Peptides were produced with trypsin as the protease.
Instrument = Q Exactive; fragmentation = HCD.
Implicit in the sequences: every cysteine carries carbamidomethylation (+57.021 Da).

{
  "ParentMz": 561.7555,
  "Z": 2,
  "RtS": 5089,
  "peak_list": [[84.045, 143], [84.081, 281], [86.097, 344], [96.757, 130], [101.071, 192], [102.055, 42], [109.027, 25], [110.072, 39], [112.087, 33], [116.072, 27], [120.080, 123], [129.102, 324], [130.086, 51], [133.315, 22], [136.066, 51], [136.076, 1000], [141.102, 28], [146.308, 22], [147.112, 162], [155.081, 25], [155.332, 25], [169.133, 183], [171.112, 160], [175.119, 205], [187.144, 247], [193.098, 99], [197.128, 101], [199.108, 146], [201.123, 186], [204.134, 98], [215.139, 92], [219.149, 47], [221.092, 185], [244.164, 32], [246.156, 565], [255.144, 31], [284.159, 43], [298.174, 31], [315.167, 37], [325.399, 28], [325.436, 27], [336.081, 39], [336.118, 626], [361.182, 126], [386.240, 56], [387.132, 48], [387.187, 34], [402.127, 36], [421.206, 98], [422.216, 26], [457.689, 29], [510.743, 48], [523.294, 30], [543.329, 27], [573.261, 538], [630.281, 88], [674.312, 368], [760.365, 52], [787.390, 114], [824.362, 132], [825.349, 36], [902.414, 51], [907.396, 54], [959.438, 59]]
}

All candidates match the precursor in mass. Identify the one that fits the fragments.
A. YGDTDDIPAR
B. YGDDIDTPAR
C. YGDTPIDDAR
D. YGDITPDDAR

D fits best.

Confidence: almost certain
Matched peaks:
86.097: L/I immonium
112.087: R-NH3 immonium
136.076: Y immonium
171.112: TP-CO internal
175.119: y_1
187.144: IT-CO internal
193.098: a_2
197.128: IT-H2O internal
199.108: TP internal
215.139: IT internal
221.092: b_2
246.156: y_2
336.118: b_3
361.182: y_3
387.187: GDIT internal
573.261: y_5
674.312: y_6
787.390: y_7
902.414: y_8
959.438: y_9